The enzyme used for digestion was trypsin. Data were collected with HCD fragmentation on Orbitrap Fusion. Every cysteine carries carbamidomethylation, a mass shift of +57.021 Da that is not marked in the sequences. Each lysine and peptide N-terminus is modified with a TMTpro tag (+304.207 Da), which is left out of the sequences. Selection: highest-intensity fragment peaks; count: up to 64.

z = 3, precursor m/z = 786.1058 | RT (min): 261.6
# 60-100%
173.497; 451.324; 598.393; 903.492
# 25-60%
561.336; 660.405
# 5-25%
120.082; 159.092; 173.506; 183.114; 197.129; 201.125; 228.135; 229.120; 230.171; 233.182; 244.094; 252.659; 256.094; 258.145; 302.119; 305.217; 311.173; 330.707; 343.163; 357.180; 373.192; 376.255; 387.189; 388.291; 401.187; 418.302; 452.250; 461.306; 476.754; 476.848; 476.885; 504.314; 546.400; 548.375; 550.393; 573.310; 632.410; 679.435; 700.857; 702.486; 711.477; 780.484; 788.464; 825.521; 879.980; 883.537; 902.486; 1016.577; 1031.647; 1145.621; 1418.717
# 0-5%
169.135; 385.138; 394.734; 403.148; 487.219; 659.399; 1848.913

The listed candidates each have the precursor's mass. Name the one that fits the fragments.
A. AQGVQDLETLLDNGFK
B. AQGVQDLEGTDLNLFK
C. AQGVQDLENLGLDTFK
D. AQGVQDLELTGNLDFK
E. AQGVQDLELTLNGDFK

B, that is, AQGVQDLEGTDLNLFK.

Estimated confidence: 0.99
Interpreted peaks: imm F = 120.082; int DL-CO = 201.125; int VQ = 228.135; int DL = 229.120; int QD = 244.094; intact tag = 305.217; int VQD = 343.163; int QDL = 357.180; b1 = 376.255; int GTDL = 387.189; int EGTD = 403.148; y1 = 451.324; b2 = 504.314; b3 = 561.336; y2 = 598.393; a4 = 632.410; b4 = 660.405; y3 = 711.477; b5 = 788.464; y4 = 825.521; b6 = 903.492; b7 = 1016.577; b8 = 1145.621; b11 = 1418.717